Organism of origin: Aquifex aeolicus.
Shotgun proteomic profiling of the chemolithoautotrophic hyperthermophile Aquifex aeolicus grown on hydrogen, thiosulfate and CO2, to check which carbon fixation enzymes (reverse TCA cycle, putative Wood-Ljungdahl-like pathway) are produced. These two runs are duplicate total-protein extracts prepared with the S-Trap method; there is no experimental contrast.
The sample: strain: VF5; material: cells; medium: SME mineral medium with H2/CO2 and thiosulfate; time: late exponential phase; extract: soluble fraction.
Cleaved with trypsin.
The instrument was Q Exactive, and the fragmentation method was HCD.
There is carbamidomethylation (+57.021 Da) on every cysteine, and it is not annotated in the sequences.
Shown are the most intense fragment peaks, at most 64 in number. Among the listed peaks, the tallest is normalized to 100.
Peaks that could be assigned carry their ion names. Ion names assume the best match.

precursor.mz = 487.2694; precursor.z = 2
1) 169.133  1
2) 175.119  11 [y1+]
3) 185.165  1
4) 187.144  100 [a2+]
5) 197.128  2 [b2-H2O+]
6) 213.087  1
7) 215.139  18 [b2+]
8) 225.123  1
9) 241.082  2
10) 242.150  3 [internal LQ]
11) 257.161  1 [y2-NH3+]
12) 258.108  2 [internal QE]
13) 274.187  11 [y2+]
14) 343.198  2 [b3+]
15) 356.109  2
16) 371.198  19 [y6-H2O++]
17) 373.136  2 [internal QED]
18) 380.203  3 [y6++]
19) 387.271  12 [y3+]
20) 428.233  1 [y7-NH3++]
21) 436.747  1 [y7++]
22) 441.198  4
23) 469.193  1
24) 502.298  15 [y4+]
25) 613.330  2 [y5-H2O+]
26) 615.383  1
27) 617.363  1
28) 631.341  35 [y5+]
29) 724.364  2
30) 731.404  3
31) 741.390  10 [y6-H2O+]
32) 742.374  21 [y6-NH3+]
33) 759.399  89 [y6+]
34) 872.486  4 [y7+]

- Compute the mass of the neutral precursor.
  972.524 Da; that is (m/z − 1.00728) times 2.

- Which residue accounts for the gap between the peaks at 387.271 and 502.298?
  Observed difference: 115.027. Matching residue: aspartate (D). Residue mass: 115.027.

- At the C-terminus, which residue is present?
  R, arginine.

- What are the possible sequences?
  TLQEDIVR - 0.99